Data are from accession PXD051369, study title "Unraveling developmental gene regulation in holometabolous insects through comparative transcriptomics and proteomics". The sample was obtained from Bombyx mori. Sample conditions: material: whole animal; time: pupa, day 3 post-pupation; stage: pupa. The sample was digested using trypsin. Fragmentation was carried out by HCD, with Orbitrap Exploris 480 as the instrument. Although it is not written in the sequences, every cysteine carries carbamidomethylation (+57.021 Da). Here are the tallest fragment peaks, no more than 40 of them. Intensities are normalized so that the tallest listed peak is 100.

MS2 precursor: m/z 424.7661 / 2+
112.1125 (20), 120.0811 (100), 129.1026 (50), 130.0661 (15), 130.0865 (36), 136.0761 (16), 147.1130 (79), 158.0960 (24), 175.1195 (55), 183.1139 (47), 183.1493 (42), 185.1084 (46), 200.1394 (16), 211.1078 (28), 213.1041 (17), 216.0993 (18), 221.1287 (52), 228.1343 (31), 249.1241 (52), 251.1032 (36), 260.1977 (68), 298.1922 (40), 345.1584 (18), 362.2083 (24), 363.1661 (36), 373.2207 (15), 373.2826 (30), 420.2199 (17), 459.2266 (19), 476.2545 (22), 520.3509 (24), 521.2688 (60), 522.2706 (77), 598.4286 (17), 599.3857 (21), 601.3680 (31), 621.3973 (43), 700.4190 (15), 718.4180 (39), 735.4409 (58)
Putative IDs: {"LNTFILK": "99%"}
PTMs: none | Intensity explained: 58% | Backbone bonds with an ion: 6 of 6 | From protein: Eukaryotic translation initiation factor 5 (733088, Q0ZB74) | Residues: 138-144 | Precursor neutral mass: 847.518 Da
Peak labels: 120.0811 imm. F | 129.1026 y1-H2O | 130.0865 y1-NH3 | 147.1130 y1 | 200.1394 a2 | 211.1078 b2-NH3 | 216.0993 internal NT | 221.1287 internal TF-CO | 228.1343 b2 | 249.1241 internal TF | 260.1977 y2 | 345.1584 internal NTF-H2O | 362.2083 internal TFI | 363.1661 internal NTF | 373.2826 y3 | 459.2266 b4-NH3 | 476.2545 b4 | 520.3509 y4 | 621.3973 y5 | 718.4180 y6-NH3 | 735.4409 y6